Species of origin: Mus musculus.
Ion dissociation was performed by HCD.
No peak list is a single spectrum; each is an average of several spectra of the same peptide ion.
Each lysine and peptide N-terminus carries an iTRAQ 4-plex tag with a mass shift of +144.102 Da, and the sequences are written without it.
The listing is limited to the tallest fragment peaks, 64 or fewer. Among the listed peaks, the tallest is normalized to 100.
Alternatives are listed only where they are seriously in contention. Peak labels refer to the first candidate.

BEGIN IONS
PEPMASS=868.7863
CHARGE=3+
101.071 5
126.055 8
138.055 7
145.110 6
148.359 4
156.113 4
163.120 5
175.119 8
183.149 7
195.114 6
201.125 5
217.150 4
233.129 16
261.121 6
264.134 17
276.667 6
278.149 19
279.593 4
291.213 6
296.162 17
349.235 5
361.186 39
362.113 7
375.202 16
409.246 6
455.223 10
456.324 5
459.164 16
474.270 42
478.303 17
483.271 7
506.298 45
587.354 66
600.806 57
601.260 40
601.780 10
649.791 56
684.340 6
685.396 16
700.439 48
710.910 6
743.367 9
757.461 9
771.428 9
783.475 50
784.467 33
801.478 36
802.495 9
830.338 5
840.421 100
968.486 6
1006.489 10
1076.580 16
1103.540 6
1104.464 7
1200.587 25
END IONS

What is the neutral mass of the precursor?
A neutral mass of 2603.337 Da follows from (m/z − 1.00728) × 3.

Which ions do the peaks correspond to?
whole tag 145.110
y1 175.119
internal-PP 195.114
internal-TPP-H2O 278.149
internal-TPP 296.162
internal-PPS[Phospho] 362.113
b2 375.202
internal-LTPP 409.246
y9-H3PO4++ 455.223
internal-PPPS[Phospho] 459.164
b3 474.270
internal-PPTPL 506.298
b4 587.354
y12-H3PO4++ 600.806
y11++ 601.260
y12++ 649.791
b5 700.439
y7 743.367
b6-H2O 783.475
b6-H2O isotope 784.467
b6 801.478
b6 isotope 802.495
y8 840.421
y10-H3PO4 1006.489
y11-H3PO4 1103.540
y10 1104.464
y12-H3PO4 1200.587

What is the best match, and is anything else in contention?
#1 TEVLLTPPTPLPPPS[Phospho]PPPASTDR (99%)

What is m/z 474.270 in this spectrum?
Identity of m/z 474.270: b3 - the first 3 residues (TEV), charge 1+.